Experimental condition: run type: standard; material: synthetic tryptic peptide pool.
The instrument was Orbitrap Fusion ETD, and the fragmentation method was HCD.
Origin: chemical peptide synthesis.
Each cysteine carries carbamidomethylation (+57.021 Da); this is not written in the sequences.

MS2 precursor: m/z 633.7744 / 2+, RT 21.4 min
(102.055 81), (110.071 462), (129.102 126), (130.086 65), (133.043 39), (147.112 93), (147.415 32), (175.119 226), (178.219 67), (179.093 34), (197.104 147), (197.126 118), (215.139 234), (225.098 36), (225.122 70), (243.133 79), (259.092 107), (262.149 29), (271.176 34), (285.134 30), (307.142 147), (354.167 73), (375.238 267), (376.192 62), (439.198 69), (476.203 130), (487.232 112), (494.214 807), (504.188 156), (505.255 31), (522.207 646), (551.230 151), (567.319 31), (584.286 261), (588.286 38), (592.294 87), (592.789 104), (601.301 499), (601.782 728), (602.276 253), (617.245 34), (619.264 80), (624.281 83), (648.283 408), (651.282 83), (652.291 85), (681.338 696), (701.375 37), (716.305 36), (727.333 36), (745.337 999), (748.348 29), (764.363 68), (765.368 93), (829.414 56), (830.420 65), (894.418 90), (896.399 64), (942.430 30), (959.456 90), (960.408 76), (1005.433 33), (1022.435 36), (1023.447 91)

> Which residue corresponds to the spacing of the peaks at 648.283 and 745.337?
The observed gap, 97.054, agrees with the residue mass of proline (P), 97.053.

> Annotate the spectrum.
147.112 [y1]; 307.142 [y2]; 551.230 [y4]; 648.283 [y5]; 745.337 [y6]; 522.207 [b4]; 619.264 [b5]; 716.305 [b6]; 960.408 [b8]; 129.102 [y1-18]; 130.086 [y1-17]; 487.232 [y4-64]; 584.286 [y5-64]; 681.338 [y6-64]; 896.399 [b8-64]; 494.214 [a4]; 439.198 [int(PPPM[Oxidation])]; 110.071 [imm(H)]; 133.043 [imm(C(cam))]

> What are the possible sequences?
[Gln->pyro-Glu]-QWSHPPPM[Oxidation]CK
Assignment confidence: 99%
Alternatives: none close

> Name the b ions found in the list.
b4, b5, b6 and b8.